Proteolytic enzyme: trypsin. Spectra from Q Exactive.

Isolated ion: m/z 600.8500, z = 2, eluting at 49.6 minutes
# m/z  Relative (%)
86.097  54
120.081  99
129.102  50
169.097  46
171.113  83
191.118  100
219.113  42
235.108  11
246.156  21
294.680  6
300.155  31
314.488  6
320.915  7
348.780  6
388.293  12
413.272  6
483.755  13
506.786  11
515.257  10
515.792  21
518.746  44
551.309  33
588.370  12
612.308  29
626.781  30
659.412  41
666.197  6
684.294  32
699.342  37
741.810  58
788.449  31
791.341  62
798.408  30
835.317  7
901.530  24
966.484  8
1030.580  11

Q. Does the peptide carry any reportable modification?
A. No modifications to list.

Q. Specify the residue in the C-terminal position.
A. Lysine, symbol K.

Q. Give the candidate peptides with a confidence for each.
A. VAELEAAEKLK
Match probability: 0.90
Competing matches: -

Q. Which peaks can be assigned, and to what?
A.
y3 388.293
y5 588.370
y6 659.412
y7 788.449
y8 901.530
y9 1030.580
y9^2 515.792
y10^2 551.309
b2 171.113
b3 300.155
y1-18 129.102
y9-18^2 506.786
imm L/I 86.097
Likely also present: AYPAVSPPGDAR, 2+, precursor 600.80. Ions: b2 235.108, y2 246.156, y5 515.257, y6 612.308, y7 699.342, y8 798.408